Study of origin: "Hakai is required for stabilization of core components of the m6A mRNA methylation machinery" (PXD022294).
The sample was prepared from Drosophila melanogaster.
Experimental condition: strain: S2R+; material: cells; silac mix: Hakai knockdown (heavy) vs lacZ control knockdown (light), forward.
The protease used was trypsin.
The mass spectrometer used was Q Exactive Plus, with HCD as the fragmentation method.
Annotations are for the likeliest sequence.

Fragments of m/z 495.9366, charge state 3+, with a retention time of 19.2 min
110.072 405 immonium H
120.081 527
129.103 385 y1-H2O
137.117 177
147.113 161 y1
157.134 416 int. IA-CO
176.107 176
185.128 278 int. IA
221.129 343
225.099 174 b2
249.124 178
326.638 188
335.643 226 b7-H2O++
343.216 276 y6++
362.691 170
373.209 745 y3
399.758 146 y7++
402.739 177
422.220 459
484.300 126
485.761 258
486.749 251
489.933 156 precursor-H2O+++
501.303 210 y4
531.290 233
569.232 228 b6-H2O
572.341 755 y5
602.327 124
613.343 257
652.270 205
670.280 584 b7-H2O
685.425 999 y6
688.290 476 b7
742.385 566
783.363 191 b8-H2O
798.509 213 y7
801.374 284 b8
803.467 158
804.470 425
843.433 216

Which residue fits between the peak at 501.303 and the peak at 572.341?
For a gap of 71.038, the match is alanine (A), with residue mass 71.037.

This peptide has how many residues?
Length: 14 residues.

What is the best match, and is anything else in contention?
HSSTSSTIIAKPEK (99%)

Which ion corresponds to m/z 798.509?
The m/z 798.509 peak is y7, meaning the last 7 residues (IIAKPEK), charge 1+.

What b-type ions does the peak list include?
b2, b7 and b8.

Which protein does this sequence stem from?
5' nucleotidase B, isoform E (Nt5b, Q9VWV4), residues 23 to 36.